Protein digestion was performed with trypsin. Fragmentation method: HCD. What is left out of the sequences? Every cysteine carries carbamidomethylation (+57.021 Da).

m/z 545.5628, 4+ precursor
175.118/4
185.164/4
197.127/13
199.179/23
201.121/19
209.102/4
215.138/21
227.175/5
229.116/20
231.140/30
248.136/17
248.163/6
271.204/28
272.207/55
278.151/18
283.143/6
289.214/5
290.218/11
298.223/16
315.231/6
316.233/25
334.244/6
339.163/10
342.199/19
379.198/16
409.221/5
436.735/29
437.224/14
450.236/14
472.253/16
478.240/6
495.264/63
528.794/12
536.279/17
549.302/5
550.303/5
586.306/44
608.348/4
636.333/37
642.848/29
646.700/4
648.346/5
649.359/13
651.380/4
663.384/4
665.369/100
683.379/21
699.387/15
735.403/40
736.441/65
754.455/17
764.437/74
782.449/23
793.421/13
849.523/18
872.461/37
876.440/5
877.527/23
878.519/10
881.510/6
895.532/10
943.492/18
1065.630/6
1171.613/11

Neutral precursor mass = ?
2178.222 Da; that is (m/z − 1.00728) times 4.

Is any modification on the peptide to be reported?
No modifications to list.

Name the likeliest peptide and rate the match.
ELNRLGVLIDLAHVSVATMK, 99%

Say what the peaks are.
internal LI-CO 199.179, internal ID-CO 201.121, internal AH 209.102, a2 215.138, internal LI 227.175, internal ID 229.116, b4-H2O^2+ 248.136, y2 278.151, b3-H2O 339.163, b6^2+ 342.199, y3 379.198, y8^2+ 436.735, y4 450.236, y9^2+ 472.253, b4-H2O 495.264, y10^2+ 528.794, y5 549.302, y11^2+ 586.306, y17^3+ 608.348, y6 636.333, y12^2+ 642.848, b6-H2O 665.369, b6 683.379, y13^2+ 699.387, y7 735.403, a7 754.455, b7-H2O 764.437, b7 782.449, y8 872.461, b8-H2O 877.527, b8 895.532, y9 943.492, y11 1171.613

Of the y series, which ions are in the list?
y2, y3, y4, y5, y6, y7, y8, y9, y10, y11, y12, y13 and y17.

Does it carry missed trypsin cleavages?
1, located after R4.

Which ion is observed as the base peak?
The ion b6-H2O accounts for m/z 665.369: the first 6 residues (ELNRLG), charge 1+ after loss of water.

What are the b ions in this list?
b6, b7 and b8.